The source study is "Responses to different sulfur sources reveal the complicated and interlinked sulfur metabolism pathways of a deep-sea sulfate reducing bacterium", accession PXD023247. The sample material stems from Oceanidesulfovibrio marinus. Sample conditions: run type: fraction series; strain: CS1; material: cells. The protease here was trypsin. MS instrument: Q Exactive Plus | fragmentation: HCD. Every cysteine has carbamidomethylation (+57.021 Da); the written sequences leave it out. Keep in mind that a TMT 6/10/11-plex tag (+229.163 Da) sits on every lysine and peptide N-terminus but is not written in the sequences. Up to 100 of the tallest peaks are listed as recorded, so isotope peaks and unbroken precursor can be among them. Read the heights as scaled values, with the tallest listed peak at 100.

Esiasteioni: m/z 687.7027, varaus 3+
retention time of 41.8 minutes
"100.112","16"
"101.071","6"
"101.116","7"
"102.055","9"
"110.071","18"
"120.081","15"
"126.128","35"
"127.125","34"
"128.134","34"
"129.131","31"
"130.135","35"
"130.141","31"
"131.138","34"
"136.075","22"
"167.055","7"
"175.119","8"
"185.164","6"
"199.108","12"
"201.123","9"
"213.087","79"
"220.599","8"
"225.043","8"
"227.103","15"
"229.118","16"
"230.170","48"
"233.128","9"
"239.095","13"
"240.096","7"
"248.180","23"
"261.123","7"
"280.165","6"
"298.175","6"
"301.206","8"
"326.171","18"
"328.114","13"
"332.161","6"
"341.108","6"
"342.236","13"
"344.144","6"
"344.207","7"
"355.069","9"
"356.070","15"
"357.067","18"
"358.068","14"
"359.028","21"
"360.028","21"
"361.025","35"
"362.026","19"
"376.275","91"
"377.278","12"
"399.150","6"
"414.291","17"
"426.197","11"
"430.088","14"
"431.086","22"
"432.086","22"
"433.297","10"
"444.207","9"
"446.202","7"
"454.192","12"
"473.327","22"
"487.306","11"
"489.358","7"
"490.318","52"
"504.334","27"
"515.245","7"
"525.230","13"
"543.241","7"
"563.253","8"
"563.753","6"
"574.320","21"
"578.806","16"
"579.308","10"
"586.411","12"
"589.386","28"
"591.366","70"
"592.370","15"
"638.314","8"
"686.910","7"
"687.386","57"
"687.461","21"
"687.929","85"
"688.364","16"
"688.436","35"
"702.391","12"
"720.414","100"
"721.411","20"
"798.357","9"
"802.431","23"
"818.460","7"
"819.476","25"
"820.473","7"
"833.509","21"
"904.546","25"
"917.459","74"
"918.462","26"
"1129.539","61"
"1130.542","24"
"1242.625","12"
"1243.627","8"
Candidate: AICLDDPDLVESQK, 0.99
Molecular formula: C83[13C]8H151N19[15N]2O30S; Precursor mass error: -0.1 ppm; Share of listed intensity explained: 48%; Backbone bonds with an ion: 11 of 13; From protein: Pyrroline-5-carboxylate reductase (proC, A0A6P1ZEE9); Species: Oceanidesulfovibrio marinus; Measured neutral mass: 2060.086 Da
Fragment ions:
y4 720.414
y1 376.275
b6 917.459
y3 591.366
b8 1129.539
whole tag 230.170
reporter 126.128
reporter 130.135
reporter 128.134
reporter 131.138
reporter 127.125
reporter 130.141
reporter 129.131
y2 504.334
b6 isotope 918.462
y5 819.476
b8 isotope 1130.542
b5 802.431
b3 574.320
y4 isotope 721.411
internal PDL 326.171
b2 414.291
y3 isotope 592.370
internal DDP 328.114
b9 1242.625
y1 isotope 377.278
y4-18 702.391
y2-17 487.306
internal VESQ 444.207
imm. E 102.055
b1 301.206
b9 isotope 1243.627
y5 isotope 820.473
imm. Q 101.071
internal LDD 344.144